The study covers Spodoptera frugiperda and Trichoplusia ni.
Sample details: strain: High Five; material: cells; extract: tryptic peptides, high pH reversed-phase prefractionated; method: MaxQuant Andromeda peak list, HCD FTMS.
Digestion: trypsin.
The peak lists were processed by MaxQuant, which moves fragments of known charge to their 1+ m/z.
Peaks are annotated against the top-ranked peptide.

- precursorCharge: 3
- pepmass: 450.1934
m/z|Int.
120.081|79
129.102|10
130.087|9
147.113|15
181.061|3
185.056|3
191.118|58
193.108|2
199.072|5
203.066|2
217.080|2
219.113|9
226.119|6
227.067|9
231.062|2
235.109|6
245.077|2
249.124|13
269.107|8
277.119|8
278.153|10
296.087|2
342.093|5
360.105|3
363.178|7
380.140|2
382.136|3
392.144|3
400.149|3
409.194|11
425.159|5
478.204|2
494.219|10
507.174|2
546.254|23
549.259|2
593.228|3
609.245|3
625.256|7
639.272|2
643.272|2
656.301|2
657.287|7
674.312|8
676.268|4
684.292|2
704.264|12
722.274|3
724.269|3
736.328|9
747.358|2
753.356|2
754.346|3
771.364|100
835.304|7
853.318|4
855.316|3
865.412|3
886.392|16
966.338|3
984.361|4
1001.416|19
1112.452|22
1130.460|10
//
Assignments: 147.113 is y1, 278.153 is y2, 409.194 is y3, 546.254 is y4, 674.312 is y5, 771.364 is y6, 886.392 is y7, 1001.416 is y8, 1130.460 is y9, 639.272 is y10++, 219.113 is b2, 129.102 is y1-H2O, 130.087 is y1-NH3, 657.287 is y5-NH3, 1112.452 is y9-H2O, 191.118 is a2, 203.066 is int DD-CO, 217.080 is int ED-CO, 226.119 is int PQ, 227.067 is int ED-H2O, 231.062 is int DD, 245.077 is int ED, 249.124 is int FE-CO, 269.107 is int HM, 277.119 is int FE, 342.093 is int EDD-H2O, 360.105 is int EDD, 363.178 is int PQH, 392.144 is int FED, 400.149 is int HMM, 478.204 is int DPQH, 494.219 is int PQHM, 507.174 is int FEDD, 625.256 is int PQHMM, 120.081 is imm. F
Top hit: AFEDDPQHMMK [0.99]
Molecular formula: C57H85N15O19S2 | Calculated monoisotopic mass: 1347.5588 Da | Intensity explained: 82% | Bonds covered: 10 of 10 | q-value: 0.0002 | From protein: Dipeptidyl peptidase 3 (LOC113495042, A0A7E5VMK3) | Protein positions: 179-189 | Species: Trichoplusia ni